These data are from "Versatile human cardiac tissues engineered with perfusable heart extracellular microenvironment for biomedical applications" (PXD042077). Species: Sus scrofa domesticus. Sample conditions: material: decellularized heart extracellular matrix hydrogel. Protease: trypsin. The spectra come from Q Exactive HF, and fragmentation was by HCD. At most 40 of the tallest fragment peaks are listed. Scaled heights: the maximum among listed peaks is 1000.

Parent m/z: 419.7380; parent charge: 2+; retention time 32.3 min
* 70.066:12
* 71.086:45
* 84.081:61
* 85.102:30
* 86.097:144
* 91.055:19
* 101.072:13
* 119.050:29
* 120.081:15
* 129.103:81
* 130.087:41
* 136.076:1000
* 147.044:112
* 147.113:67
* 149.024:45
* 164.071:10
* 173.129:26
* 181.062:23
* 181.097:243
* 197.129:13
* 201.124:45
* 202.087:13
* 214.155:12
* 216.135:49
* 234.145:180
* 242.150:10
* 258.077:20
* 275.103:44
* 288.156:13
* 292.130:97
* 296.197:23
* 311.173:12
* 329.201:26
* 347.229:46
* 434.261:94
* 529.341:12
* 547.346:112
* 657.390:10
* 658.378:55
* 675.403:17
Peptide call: YQISLSK
Confidence in the match: 0.99
Calculated mass: 837.4596 Da
Precursor error: +2.2 ppm
Share of listed intensity explained: 77%
Backbone bonds with an ion: 6 of 6
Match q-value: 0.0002
Measured neutral mass: 837.461 Da
Residues the ladder does not order: none
Matched peaks:
- imm(Y), 136.076
- y(2), 234.145
- imm(L/I), 86.097
- y(5), 547.346
- b(2), 292.130
- y(4), 434.261
- y(1)-H2O, 129.103
- y(1), 147.113
- imm(K-NH3), 84.081
- y(6)-NH3, 658.378
- y(2)-H2O, 216.135
- y(3), 347.229
- internal-IS, 201.124
- b(2)-NH3, 275.103
- y(1)-NH3, 130.087
- internal-IS-CO, 173.129
- y(6)-H2O 2+, 329.201
- y(6), 675.403
- internal-SLS, 288.156
- imm(Q), 101.072
- internal-QI-CO, 214.155
- internal-QI, 242.150
- y(6)-H2O, 657.390